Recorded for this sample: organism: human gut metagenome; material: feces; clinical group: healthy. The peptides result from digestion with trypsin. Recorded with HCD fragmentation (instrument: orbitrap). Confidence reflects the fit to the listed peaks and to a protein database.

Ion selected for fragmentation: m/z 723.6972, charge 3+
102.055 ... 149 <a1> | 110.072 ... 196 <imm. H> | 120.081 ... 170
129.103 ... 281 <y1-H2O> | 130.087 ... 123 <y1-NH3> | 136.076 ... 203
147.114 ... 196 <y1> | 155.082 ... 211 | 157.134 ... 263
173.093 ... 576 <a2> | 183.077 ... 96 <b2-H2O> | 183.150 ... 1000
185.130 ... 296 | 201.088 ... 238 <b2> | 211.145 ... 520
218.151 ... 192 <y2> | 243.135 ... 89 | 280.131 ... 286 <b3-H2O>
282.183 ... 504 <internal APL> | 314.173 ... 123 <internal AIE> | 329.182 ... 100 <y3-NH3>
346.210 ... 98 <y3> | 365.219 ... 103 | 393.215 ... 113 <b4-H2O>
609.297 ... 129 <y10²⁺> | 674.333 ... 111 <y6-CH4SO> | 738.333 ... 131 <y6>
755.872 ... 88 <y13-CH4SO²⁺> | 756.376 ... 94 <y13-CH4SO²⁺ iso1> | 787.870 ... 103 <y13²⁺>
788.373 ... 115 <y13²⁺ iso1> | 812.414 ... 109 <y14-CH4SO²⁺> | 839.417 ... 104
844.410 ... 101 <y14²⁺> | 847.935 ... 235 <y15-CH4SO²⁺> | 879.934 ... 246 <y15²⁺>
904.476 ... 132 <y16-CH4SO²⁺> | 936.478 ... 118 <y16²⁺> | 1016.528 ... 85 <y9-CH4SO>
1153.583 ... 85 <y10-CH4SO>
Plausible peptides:
1. EAPLAIELDHDKVM[+15.9949]NMQAK (medium, 80%)
2. EAPLAIELDHDKVMNM[+15.9949]QAK (very low, 15%)
Measured neutral mass: 2168.070 Da